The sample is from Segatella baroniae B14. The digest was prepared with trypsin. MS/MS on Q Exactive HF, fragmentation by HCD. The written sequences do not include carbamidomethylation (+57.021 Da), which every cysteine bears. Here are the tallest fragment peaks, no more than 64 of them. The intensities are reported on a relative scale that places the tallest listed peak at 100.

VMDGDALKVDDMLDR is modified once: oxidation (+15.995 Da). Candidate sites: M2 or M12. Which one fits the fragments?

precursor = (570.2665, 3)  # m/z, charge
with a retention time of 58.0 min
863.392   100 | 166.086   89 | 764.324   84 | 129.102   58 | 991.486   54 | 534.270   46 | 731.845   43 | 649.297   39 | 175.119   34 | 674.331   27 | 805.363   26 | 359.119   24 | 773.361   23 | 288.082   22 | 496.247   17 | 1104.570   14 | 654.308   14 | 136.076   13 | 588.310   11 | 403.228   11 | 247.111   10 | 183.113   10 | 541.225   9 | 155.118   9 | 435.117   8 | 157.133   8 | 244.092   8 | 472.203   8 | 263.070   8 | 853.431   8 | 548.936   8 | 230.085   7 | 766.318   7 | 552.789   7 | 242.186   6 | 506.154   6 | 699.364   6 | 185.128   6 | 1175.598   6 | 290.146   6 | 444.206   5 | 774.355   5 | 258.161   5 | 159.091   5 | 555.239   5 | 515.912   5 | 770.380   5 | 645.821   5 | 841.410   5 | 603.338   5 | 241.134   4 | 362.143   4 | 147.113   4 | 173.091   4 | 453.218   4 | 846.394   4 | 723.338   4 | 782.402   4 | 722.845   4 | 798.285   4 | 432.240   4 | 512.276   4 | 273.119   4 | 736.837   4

M2 is the site: VM[Oxidation]DGDALKVDDMLDR. Fits M2, not M12: y_6 at 764.324, y_7 at 863.392 and y_8 at 991.486.

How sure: confident
Annotated peaks: [(863.392, "y_7"), (764.324, "y_6"), (991.486, "y_8"), (534.270, "y_4"), (731.845, "y_13^2"), (649.297, "y_5"), (175.119, "y_1"), (674.331, "y_12^2"), (805.363, "y_14^2"), (359.119, "int DGDA"), (773.361, "y_14-64^2"), (288.082, "int DGD"), (496.247, "y_8^2"), (1104.570, "y_9"), (654.308, "b_7-64"), (588.310, "y_10^2"), (403.228, "y_3"), (247.111, "b_2"), (183.113, "b_2-64"), (541.225, "b_6-64"), (435.117, "int M[Oxidation]DGD"), (157.133, "int AL-28"), (244.092, "int GDA"), (263.070, "int M[Oxidation]D"), (548.936, "parent-64^3"), (552.789, "y_9^2"), (242.186, "int LK"), (185.128, "int AL"), (1175.598, "y_10"), (290.146, "y_2"), (645.821, "y_11^2"), (846.394, "b_8"), (723.338, "y_13-17^2"), (782.402, "b_8-64"), (722.845, "y_13-18^2"), (273.119, "y_2-17")]